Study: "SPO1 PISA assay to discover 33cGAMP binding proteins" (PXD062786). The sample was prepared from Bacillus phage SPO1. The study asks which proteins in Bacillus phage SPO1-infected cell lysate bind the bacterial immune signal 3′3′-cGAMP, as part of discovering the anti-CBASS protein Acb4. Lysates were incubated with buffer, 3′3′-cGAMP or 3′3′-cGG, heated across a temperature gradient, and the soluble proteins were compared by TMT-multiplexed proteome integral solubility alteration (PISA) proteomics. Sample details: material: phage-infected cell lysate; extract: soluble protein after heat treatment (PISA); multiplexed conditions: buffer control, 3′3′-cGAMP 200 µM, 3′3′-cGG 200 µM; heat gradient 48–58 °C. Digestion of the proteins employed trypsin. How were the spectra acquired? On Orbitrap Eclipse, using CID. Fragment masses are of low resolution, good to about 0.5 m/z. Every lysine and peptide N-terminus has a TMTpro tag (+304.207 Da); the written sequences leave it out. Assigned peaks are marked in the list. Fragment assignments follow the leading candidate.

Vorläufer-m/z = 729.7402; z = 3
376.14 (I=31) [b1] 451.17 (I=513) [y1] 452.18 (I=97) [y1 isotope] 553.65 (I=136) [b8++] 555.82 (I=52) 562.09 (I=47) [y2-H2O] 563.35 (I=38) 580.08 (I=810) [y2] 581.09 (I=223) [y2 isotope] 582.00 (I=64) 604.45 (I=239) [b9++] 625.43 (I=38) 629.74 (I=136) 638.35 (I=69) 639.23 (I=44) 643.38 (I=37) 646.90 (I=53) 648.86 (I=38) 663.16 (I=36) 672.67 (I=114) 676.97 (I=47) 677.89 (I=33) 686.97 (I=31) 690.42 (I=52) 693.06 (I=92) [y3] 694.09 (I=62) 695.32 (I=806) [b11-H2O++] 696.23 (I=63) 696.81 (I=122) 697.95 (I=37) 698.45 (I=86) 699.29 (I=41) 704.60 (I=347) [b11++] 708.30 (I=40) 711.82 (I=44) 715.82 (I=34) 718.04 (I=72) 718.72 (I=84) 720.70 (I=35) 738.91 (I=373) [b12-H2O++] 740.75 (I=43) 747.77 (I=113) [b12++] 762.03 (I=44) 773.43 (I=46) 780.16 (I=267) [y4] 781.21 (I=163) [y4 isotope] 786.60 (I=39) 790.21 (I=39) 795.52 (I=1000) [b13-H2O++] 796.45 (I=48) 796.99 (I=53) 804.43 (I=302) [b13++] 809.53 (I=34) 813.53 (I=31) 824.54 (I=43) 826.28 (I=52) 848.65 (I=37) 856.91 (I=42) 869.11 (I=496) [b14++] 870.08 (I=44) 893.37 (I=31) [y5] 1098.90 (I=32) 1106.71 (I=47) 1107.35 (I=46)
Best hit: AIDQGPGYTSISLEK (prob. 99%)
Molecular formula: C85[13C]14H161N19[15N]4O31
Calculated monoisotopic mass: 2186.2080 Da
Backbone bonds with an ion: 8 of 14
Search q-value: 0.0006
Order not fixed by the main ion series: I2-Y8